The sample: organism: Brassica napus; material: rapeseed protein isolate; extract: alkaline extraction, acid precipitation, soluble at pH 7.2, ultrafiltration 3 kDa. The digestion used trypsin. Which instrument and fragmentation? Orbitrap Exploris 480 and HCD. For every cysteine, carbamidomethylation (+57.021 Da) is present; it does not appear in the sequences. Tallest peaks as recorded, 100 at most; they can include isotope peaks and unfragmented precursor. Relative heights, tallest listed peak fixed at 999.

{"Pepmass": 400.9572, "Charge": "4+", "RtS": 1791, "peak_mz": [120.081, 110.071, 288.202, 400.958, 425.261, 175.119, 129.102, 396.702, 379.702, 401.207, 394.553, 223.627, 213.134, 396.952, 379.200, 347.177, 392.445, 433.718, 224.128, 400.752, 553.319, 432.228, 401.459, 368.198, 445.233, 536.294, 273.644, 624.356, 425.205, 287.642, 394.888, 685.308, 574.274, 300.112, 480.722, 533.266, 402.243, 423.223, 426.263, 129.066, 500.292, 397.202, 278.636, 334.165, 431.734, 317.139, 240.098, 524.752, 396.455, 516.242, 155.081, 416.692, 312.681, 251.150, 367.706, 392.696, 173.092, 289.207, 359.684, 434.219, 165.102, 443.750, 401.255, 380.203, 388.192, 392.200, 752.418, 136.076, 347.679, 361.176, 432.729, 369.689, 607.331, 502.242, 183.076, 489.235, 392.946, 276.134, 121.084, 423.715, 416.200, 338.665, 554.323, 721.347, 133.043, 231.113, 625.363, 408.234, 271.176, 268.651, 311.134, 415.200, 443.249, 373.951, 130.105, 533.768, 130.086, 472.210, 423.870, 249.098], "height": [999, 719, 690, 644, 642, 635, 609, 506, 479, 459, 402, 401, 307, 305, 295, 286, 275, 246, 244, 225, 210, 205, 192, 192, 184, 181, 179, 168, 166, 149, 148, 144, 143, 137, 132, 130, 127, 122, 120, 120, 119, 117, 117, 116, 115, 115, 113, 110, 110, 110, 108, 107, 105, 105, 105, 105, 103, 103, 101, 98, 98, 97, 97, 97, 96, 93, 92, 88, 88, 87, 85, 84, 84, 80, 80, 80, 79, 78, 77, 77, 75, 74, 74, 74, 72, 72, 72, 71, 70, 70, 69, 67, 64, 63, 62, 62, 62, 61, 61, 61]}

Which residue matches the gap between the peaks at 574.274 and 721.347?
Measured gap 147.073 versus residue mass 147.068: a match to phenylalanine (F).

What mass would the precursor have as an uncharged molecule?
The m/z less the proton mass (1.00728), all multiplied by 4, is 1599.800 Da.

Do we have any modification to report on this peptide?
No, none to report.

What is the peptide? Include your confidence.
CRKEFQQAQHLR, 0.99

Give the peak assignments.
  175.119 y1
  288.202 y2
  425.261 y3
  213.134 y3++
  553.319 y4
  624.356 y5
  312.681 y5++
  752.418 y6
  317.139 b2
  445.233 b3
  574.274 b4
  287.642 b4++
  721.347 b5
  361.176 b5++
  425.205 b6++
  489.235 b7++
  524.752 b8++
  271.176 y2-NH3
  408.234 y3-NH3
  536.294 y4-NH3
  268.651 y4-NH3++
  607.331 y5-NH3
  368.198 y6-NH3++
  432.228 y7-NH3++
  300.112 b2-NH3
  278.636 b4-H2O++
  416.200 b6-H2O++
  416.692 b6-NH3++
  480.722 b7-NH3++
  516.242 b8-NH3++
  133.043 a1
  396.455 p-H2O++++
  396.702 p-NH3++++
  400.958 p++++
  251.150 internal-HL
  276.134 internal-FQ
  110.071 imm H
  120.081 imm F
  121.084 imm F M+1
  289.207 y2 M+1
  396.952 p-NH3++++ M+1
  397.202 p-NH3++++ M+2
  401.207 p++++ M+1
  401.459 p++++ M+2
  426.263 y3 M+1
  432.729 y7-NH3++ M+1
  554.323 y4 M+1
  625.363 y5 M+1

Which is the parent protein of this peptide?
Napin-2 (P01090, Brassica napus), residues 47 to 58; the same sequence is also encoded elsewhere (other genes: 16).

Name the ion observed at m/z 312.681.
At m/z 312.681 the ion is y5++, which denotes the last 5 residues (AQHLR), charge 2+.

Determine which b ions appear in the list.
b2, b3, b4, b5, b6, b7 and b8.

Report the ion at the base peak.
The peak at m/z 120.081 belongs to imm F, i.e. the immonium ion of phenylalanine.